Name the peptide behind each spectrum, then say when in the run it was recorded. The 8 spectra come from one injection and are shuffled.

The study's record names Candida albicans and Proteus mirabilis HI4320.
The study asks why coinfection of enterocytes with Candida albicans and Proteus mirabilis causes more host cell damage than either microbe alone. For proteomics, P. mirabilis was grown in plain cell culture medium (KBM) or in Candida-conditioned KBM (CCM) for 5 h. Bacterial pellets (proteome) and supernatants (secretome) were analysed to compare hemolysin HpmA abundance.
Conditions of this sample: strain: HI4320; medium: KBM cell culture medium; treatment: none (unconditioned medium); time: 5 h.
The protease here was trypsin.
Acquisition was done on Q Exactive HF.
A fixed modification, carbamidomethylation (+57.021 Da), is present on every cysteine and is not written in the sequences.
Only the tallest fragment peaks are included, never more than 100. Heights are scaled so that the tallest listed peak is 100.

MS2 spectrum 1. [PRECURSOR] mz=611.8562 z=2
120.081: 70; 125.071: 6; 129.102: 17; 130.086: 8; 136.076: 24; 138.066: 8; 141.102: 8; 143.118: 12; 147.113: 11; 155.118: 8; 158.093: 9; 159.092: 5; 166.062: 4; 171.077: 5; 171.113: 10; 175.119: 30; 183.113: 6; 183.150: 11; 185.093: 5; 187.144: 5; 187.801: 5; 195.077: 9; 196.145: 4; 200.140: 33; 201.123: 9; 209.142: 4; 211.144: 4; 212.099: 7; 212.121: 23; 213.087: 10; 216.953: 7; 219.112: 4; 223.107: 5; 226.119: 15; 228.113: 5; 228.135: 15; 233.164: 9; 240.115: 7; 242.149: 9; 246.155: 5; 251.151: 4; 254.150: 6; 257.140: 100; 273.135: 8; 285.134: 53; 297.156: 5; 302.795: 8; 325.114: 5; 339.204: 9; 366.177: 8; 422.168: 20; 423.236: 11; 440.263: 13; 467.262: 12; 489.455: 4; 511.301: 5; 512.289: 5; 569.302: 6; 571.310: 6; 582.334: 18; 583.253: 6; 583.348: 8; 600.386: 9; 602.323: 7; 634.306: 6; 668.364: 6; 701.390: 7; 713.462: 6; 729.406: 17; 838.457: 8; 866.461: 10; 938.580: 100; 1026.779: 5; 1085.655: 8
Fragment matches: 175.12 is y1, 246.16 is y2, 600.39 is y5, 713.46 is y6, 938.58 is y8, 1085.66 is y9, 285.13 is b2, 158.09 is y1-NH3, 583.35 is y5-NH3, 257.14 is a2, 226.12 is int. PQ, 242.15 is int. QL, 339.20 is int. PQL, 467.26 is int. PQLQ, 120.08 is immonium F
ID: HFPQLQIIAR
Estimated probability: 99%
Not ruled out: n/a
Retention time: 73.7 min

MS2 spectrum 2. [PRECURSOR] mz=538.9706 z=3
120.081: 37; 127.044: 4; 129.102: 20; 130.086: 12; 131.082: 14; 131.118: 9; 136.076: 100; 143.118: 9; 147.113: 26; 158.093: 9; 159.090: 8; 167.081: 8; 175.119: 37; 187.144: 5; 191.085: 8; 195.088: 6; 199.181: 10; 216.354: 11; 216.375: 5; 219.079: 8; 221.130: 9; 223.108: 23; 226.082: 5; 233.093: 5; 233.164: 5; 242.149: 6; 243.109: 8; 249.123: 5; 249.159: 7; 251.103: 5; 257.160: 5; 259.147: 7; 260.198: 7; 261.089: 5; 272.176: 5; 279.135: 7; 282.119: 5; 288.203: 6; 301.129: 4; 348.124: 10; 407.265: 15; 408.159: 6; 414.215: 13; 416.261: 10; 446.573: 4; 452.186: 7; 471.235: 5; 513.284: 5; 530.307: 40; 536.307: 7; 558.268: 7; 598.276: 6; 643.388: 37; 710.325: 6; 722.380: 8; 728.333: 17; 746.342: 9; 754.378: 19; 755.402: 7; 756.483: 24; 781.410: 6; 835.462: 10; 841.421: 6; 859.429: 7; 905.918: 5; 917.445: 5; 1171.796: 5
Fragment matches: 175.12 is y1, 288.20 is y2, 416.26 is y3, 530.31 is y4, 643.39 is y5, 414.22 is b3, 471.24 is b4, 558.27 is b5, 746.34 is b7, 859.43 is b8, 158.09 is y1-NH3, 259.15 is b2-H2O, 728.33 is b7-H2O, 841.42 is b8-H2O, 249.16 is a2, 195.09 is int. HG, 242.15 is int. QL, 243.11 is int. NQ, 282.12 is int. HGS, 301.13 is int. YH, 136.08 is immonium Y
ID: LYHGSSTILLNQLR
Estimated probability: 99%
Not ruled out: n/a
Another precursor seems to contribute: ASYSMEFLK/2 at m/z 538.26, with 147.11 is y1, 260.20 is y2, 407.27 is y3, 536.31 is y4, 754.38 is y6, 917.45 is y7
Retention time: 71.2 min

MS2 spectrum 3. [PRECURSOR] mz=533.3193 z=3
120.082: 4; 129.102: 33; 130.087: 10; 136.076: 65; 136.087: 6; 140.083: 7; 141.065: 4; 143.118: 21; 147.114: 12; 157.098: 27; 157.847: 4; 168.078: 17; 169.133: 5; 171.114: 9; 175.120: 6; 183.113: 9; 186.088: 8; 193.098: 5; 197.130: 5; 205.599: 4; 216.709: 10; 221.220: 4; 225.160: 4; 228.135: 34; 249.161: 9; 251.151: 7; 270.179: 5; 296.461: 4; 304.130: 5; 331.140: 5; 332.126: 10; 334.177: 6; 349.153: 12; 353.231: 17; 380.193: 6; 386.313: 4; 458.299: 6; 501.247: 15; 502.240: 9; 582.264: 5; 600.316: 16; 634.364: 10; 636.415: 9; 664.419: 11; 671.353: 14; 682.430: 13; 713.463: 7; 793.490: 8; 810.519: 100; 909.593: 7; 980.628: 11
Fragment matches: 147.11 is y1, 458.30 is y4, 713.46 is y6, 810.52 is y7, 909.59 is y8, 980.63 is y9, 186.09 is b2, 349.15 is b3, 129.10 is y1-H2O, 130.09 is y1-NH3, 793.49 is y7-NH3, 168.08 is b2-H2O, 331.14 is b3-H2O, 332.13 is b3-NH3, 501.25 is b5-H2O, 600.32 is b6-H2O, 671.35 is b7-H2O, 143.12 is int. LG-CO, 157.10 is int. GV, 169.13 is int. VP-CO, 171.11 is int. LG, 197.13 is int. VP, 228.14 is int. GVA, 334.18 is int. GYL, 353.23 is int. PVR, 664.42 is int. PVRPTL, 136.08 is immonium Y
ID: QGYLGVAVPVRPTLK
Estimated probability: 99%
Not ruled out: n/a
Retention time: 82.3 min

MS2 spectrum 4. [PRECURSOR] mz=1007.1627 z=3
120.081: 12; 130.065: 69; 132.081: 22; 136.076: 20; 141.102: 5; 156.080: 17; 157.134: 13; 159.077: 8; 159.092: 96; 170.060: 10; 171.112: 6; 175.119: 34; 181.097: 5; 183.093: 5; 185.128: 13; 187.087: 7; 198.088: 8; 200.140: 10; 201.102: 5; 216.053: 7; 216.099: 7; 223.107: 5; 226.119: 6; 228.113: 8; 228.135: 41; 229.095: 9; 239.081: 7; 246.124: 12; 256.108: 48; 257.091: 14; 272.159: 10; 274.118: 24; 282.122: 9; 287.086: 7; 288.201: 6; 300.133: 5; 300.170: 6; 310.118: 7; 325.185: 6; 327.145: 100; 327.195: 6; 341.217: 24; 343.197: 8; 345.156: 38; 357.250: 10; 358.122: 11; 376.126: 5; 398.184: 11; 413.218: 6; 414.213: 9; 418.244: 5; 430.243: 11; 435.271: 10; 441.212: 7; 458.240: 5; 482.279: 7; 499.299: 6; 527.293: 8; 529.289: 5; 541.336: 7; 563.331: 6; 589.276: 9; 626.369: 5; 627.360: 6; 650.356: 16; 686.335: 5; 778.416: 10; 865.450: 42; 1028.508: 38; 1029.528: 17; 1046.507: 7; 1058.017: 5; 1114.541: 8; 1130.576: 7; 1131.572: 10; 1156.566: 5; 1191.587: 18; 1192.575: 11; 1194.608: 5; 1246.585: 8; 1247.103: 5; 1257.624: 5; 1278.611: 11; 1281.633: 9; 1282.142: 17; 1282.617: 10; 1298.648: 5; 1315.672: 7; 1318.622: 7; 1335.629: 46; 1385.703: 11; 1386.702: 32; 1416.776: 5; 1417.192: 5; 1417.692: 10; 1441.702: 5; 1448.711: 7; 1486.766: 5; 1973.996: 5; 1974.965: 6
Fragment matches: 175.12 is y1, 288.20 is y2, 435.27 is y3, 563.33 is y4, 650.36 is y5, 778.42 is y6, 865.45 is y7, 1028.51 is y8, 1191.59 is y9, 1278.61 is y10, 1335.63 is y11, 1448.71 is y12, 1974.00 is y17, 1281.63 is y22 2+, 1417.19 is y25 2+, 274.12 is b2, 345.16 is b3, 458.24 is b4, 1046.51 is b9, 418.24 is y3-NH3, 1318.62 is y11-NH3, 256.11 is b2-H2O, 327.15 is b3-H2O, 1974.97 is b18-NH3, 246.12 is a2, 430.24 is a4, 157.13 is int. AI-CO, 159.08 is int. SA, 171.11 is int. LG, 185.13 is int. AI, 198.09 is int. SQ-H2O, 216.10 is int. SQ, 229.10 is int. NN, 272.16 is int. SAI, 343.20 is int. SAIA, 120.08 is immonium F, 136.08 is immonium Y, 159.09 is immonium W, 1282.14 is y22 2+ M+1, 1417.69 is y25 2+ M+1
ID: WSAIAMTERPTVNNLGSYYSQSQFLR
Estimated probability: 99%
Not ruled out: n/a
Another precursor seems to contribute: LNLWVPSAPQSYNPSPLK/2 at m/z 1006.04, with 228.14 is b2, 341.22 is b3, 357.25 is y3, 527.29 is b4, 541.34 is y5, 626.37 is b5, 1130.58 is y10, 1385.70 is y13
Retention time: 145.2 min

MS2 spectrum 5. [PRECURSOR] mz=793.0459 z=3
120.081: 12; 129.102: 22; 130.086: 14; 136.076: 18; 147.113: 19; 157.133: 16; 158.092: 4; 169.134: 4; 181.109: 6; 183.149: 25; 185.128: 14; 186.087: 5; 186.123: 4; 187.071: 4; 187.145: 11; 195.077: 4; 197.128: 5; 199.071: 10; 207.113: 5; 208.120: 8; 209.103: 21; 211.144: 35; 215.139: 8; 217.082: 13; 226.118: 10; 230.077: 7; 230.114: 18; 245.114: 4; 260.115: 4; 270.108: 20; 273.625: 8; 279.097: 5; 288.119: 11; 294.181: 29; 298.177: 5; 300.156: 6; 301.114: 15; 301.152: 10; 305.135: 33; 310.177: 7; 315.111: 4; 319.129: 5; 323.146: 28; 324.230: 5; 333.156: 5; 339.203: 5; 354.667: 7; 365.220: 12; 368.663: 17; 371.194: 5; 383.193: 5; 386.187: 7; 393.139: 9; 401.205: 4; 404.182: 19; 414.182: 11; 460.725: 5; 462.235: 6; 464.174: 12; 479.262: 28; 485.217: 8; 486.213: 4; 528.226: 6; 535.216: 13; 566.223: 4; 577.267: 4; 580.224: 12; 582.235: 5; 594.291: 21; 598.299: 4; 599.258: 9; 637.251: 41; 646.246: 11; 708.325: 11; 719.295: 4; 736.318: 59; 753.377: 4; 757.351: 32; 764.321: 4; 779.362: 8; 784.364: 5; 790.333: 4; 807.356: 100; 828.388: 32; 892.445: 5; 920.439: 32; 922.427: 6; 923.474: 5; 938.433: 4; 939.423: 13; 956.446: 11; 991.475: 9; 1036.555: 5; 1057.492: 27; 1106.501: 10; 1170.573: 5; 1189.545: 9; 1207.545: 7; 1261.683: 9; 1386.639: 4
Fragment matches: 147.11 is y1, 294.18 is y2, 365.22 is y3, 479.26 is y4, 594.29 is y5, 757.35 is y6, 828.39 is y7, 956.45 is y8, 1057.49 is y9, 1170.57 is y10, 1386.64 is y12, 209.10 is b2, 323.15 is b3, 580.22 is b5, 637.25 is b6, 319.13 is b6 2+, 736.32 is b7, 368.66 is b7 2+, 807.36 is b8, 404.18 is b8 2+, 920.44 is b9, 460.73 is b9 2+, 991.48 is b10, 1106.50 is b11, 1207.55 is b12, 129.10 is y1-H2O, 130.09 is y1-NH3, 462.24 is y4-NH3, 577.27 is y5-NH3, 938.43 is y8-H2O, 939.42 is y8-NH3, 305.14 is b3-H2O, 719.30 is b7-NH3, 790.33 is b8-NH3, 1189.55 is b12-H2O, 181.11 is a2, 708.33 is a7, 779.36 is a8, 892.45 is a9, 157.13 is int. AI-CO, 158.09 is int. AN-CO, 185.13 is int. AI, 186.09 is int. AN, 187.07 is int. AD, 187.15 is int. TL-CO, 197.13 is int. TL-H2O, 199.07 is int. DT-H2O, 215.14 is int. TL, 217.08 is int. DT, 230.08 is int. DN, 230.11 is int. TQ, 270.11 is int. ADT-H2O, 279.10 is int. YD, 288.12 is int. ADT, 300.16 is int. IAD, 301.11 is int. DNA, 301.15 is int. TQA, 315.11 is int. PCG, 333.16 is int. NAF, 371.19 is int. AIAD, 393.14 is int. YDN, 401.21 is int. IADT, 414.18 is int. PCGV, 464.17 is int. AYDN, 485.22 is int. PCGVA, 598.30 is int. PCGVAI, 120.08 is immonium F, 136.08 is immonium Y
ID: HANPCGVAIADTLTQAYDNAFK
Estimated probability: 99%
Not ruled out: n/a
Retention time: 146.7 min

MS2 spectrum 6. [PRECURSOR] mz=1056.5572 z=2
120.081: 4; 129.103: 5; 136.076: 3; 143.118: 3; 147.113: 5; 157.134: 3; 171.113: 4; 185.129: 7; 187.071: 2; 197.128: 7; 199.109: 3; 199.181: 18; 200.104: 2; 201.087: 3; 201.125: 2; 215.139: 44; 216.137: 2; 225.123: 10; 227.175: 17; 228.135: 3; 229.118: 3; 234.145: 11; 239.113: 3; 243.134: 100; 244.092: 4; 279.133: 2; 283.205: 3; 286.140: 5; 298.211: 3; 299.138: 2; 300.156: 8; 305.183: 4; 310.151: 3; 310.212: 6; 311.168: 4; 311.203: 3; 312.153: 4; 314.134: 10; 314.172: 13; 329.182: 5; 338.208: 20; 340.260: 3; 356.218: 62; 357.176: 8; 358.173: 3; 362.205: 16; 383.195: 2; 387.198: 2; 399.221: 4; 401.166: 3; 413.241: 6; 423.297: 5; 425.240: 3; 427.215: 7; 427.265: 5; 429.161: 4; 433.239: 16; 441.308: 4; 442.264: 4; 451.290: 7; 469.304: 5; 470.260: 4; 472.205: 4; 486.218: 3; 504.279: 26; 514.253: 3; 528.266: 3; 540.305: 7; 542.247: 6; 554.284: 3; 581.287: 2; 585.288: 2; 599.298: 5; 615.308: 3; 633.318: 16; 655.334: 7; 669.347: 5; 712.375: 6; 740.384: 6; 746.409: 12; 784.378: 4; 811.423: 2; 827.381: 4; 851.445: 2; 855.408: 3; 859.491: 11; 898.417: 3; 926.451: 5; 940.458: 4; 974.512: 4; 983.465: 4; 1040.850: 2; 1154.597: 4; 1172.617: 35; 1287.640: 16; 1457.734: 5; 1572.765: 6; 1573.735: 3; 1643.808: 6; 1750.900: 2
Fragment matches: 147.11 is y1, 234.15 is y2, 305.18 is y3, 362.21 is y4, 433.24 is y5, 504.28 is y6, 633.32 is y7, 746.41 is y8, 859.49 is y9, 974.51 is y10, 1172.62 is y12, 1287.64 is y13, 1457.73 is y15, 1572.77 is y16, 1643.81 is y17, 243.13 is b2, 356.22 is b3, 469.30 is b4, 712.38 is b7, 1750.90 is b17, 129.10 is y1-H2O, 216.14 is y2-H2O, 615.31 is y7-H2O, 1154.60 is y12-H2O, 225.12 is b2-H2O, 338.21 is b3-H2O, 451.29 is b4-H2O, 215.14 is a2, 441.31 is a4, 143.12 is int. GI-CO, 157.13 is int. IA-CO, 171.11 is int. GI, 185.13 is int. IA, 187.07 is int. AD, 199.11 is int. PT, 199.18 is int. LL-CO, 200.10 is int. AAG, 201.09 is int. EA, 201.13 is int. ID-CO, 227.18 is int. LL, 229.12 is int. ID, 244.09 is int. ADG, 286.14 is int. DGI, 298.21 is int. LIA, 300.16 is int. IAD, 314.13 is int. DPT, 314.17 is int. LEA, 340.26 is int. LLI, 357.18 is int. IADG, 383.20 is int. GIDP, 401.17 is int. DGID, 413.24 is int. LIAD, 429.16 is int. DPTD, 540.31 is int. PTDLL, 669.35 is int. PTDLLE
ID: ELLIADGIDPTDLLEAAGASK
Estimated probability: 99%
Not ruled out: n/a
Retention time: 167.6 min

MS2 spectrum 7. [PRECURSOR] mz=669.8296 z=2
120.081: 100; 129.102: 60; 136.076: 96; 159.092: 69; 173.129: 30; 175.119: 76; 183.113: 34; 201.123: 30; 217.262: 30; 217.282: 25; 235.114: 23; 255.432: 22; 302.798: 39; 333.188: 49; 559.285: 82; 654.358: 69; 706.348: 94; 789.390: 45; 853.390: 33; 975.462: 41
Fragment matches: 175.12 is y1, 333.19 is y3, 559.29 is y5, 706.35 is y6, 853.39 is y7, 201.12 is b2, 789.39 is y7-CH4SO, 975.46 is y8-CH4SO, 183.11 is b2-H2O, 173.13 is a2, 120.08 is immonium F, 159.09 is immonium W
ID: ISVWM(ox)FPEGTR
Estimated probability: 99%
Not ruled out: n/a
Retention time: 106.0 min

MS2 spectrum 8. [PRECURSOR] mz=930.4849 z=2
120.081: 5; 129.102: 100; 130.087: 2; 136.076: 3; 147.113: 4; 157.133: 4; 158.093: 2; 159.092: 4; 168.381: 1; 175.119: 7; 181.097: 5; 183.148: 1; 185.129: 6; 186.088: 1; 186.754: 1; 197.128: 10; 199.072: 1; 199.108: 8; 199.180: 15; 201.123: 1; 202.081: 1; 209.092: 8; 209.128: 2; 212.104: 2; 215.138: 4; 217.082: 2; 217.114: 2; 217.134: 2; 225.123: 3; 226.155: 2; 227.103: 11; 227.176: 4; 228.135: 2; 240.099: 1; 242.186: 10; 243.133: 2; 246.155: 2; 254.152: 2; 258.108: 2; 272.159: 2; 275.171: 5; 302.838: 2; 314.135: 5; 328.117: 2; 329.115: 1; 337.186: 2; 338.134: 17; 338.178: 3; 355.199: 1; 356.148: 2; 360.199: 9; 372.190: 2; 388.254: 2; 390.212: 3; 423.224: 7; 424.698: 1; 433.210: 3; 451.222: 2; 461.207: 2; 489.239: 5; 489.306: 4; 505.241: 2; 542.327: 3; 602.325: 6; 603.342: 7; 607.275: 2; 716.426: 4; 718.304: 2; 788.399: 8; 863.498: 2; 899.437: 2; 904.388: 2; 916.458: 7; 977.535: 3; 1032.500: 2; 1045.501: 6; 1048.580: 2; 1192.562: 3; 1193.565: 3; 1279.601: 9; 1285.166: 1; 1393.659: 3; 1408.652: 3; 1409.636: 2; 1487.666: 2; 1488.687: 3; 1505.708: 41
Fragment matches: 175.12 is y1, 246.16 is y2, 360.20 is y3, 489.24 is y4, 602.33 is y5, 788.40 is y6, 916.46 is y7, 1045.50 is y8, 1192.56 is y9, 1279.60 is y10, 1408.65 is y11, 1505.71 is y12, 227.18 is b2, 158.09 is y1-NH3, 899.44 is y7-NH3, 1487.67 is y12-H2O, 1488.69 is y12-NH3, 199.18 is a2, 314.14 is int. PES, 337.19 is int. KPE-H2O, 355.20 is int. KPE, 718.30 is int. PESFEQ, 120.08 is immonium F, 159.09 is immonium W, 1193.57 is y9 M+1
ID: LLKPESFEQWLENAR
Estimated probability: 99%
Not ruled out: n/a
Another precursor seems to contribute: EPEIEDTANFLNTLGAK/2 at m/z 931.46, with 147.11 is y1, 227.10 is b2, 275.17 is y3, 388.25 is y4, 489.31 is y5, 603.34 is y6, 716.43 is y7, 863.50 is y8, 977.54 is y9, 1048.58 is y10
Retention time: 143.8 min